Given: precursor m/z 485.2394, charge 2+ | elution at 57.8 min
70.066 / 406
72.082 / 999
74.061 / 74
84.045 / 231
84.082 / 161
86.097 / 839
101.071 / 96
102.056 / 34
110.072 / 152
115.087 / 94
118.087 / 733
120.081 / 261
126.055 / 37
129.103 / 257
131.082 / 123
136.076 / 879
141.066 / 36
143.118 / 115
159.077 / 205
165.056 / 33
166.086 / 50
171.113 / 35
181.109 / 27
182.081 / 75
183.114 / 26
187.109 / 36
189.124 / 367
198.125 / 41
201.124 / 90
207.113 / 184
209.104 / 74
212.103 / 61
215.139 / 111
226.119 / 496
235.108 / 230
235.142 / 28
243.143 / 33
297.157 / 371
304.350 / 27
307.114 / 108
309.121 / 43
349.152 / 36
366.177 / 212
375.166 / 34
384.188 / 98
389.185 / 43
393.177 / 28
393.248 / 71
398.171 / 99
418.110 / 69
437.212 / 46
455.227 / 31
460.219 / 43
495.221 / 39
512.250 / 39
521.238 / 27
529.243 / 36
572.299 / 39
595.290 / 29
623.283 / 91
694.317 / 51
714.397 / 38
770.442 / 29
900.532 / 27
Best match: YAYPQASAV
Confidence in the match: 0.99
Theoretical neutral mass: 968.4603 Da
Matched intensity: 63%
Bonds covered: 7 of 8
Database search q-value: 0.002
Protein: FK506-binding protein 15 (FKBP15, Q5T1M5)
Order taken from the database: Y1-A2
Assignments: 72.082 (V immonium) | 136.076 (Y immonium) | 118.087 (y1) | 226.119 (int PQ) | 70.066 (P immonium) | 297.157 (int PQA) | 189.124 (y2) | 84.045 (Q-NH3 immonium) | 235.108 (b2) | 159.077 (int AS) | 207.113 (a2) | 131.082 (int AS-CO) | 398.171 (b3) | 384.188 (int PQAS) | 101.071 (Q immonium) | 623.283 (b5) | 694.317 (b6) | 389.185 (int YPQ) | 460.219 (int AYPQ) | 198.125 (int PQ-CO) | 495.221 (b4) | 572.299 (y6) | 141.066 (int AS-H2O) | 171.113 (y2-H2O) | 455.227 (int PQASA) | 595.290 (a5)

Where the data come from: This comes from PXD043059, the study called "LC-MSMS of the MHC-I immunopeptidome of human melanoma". Species: Homo sapiens. Conditions of this sample: extract: MHC class I immunoprecipitated peptides. No protease was used to prepare these peptides. Run on orbitrap.